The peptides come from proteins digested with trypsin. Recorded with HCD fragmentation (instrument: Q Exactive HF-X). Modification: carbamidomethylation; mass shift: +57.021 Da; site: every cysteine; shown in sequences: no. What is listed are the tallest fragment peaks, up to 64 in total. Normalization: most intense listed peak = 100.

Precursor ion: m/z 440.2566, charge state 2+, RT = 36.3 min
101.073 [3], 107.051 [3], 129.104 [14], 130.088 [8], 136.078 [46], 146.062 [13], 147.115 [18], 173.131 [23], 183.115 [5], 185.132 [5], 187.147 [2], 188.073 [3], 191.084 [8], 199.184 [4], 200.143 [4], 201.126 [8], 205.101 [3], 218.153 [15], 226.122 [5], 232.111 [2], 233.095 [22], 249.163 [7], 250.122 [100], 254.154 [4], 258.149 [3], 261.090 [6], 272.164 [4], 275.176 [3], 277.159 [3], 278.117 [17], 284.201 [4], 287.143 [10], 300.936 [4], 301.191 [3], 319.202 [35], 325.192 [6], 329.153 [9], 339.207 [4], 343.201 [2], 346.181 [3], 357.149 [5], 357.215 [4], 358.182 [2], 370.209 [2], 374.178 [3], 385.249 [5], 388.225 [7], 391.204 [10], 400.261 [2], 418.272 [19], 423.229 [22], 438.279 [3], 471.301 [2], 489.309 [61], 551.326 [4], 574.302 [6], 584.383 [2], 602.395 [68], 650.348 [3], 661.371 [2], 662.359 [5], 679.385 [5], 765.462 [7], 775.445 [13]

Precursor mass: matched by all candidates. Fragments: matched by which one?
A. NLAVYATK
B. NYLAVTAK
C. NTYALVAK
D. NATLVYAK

Select B (NYLAVTAK). Ion types: b and y; matched: 3 for A, 10 for B, 4 for C and 4 for D.

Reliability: 99%
Fragment ions:
250.122: a_2
602.395: y_6
489.309: y_5
136.078: immonium Y
319.202: y_3
418.272: y_4
147.115: y_1
278.117: b_2
218.153: y_2
129.104: y_1-18
391.204: b_3
201.126: y_2-17
130.088: y_1-17
249.163: int. YL-28
765.462: y_7
261.090: b_2-17
185.132: int. LA
385.249: int. LAVT
662.359: b_6
254.154: int. AVT-18
272.164: int. AVT
200.143: y_2-18
284.201: int. LAV
374.178: b_3-17
277.159: int. YL
301.191: y_3-18
343.201: int. AVTA
400.261: y_4-18
471.301: y_5-18
584.383: y_6-18